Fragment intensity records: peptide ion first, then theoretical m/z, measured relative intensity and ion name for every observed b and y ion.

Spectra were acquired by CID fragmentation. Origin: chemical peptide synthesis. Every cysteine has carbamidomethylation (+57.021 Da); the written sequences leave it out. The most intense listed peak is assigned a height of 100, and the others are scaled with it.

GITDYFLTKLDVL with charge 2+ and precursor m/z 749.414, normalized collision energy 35
  231.170 : 3 "y2"
  346.197 : 2 "y3"
  387.187 : 1 "b4"
  459.281 : 5 "y4"
  520.277 : 4 "b9++"
  550.251 : 6 "b5"
  576.819 : 3 "b10++"
  587.376 : 14 "y5"
  613.837 : 10 "y10++"
  634.332 : 41 "b11++"
  664.361 : 5 "y11++"
  683.866 : 100 "b12++"
  688.424 : 16 "y6"
  697.319 : 16 "b6"
  720.903 : 19 "y12++"
  801.508 : 11 "y7"
  810.403 : 12 "b7"
  911.451 : 19 "b8"
  948.576 : 13 "y8"
  1039.546 : 24 "b9"
  1111.640 : 3 "y9"
  1152.630 : 16 "b10"
  1226.667 : 2 "y10"
  1267.657 : 47 "b11"
  1327.714 : 1 "y11"
  1366.725 : 6 "b12"

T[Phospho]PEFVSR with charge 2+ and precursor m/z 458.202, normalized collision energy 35
  175.119 : 25 "y1"
  254.648 : 5 "y4++"
  262.151 : 44 "y2"
  279.074 : 34 "b2"
  319.169 : 3 "y5++"
  361.219 : 54 "y3"
  367.695 : 48 "y6++"
  408.117 : 98 "b3"
  508.288 : 85 "y4"
  555.185 : 22 "b4"
  637.330 : 75 "y5"
  654.253 : 22 "b5"
  734.383 : 100 "y6"
  741.286 : 10 "b6"

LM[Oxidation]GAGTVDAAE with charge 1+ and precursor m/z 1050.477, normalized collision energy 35
  389.185 : 7 "b4"
  504.230 : 9 "y5"
  646.323 : 41 "b7"
  662.299 : 30 "y7"
  733.336 : 5 "y8"
  761.350 : 68 "b8"
  790.358 : 100 "y9"
  832.387 : 41 "b9"
  903.424 : 86 "b10"
  937.393 : 14 "y10"

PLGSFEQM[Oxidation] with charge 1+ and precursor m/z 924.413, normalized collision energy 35
  268.166 : 3 "b3"
  294.112 : 8 "y2"
  355.198 : 6 "b4"
  423.154 : 4 "y3"
  502.266 : 14 "b5"
  570.223 : 15 "y4"
  631.309 : 67 "b6"
  657.255 : 6 "y5"
  714.276 : 32 "y6"
  759.367 : 100 "b7"
  827.360 : 10 "y7"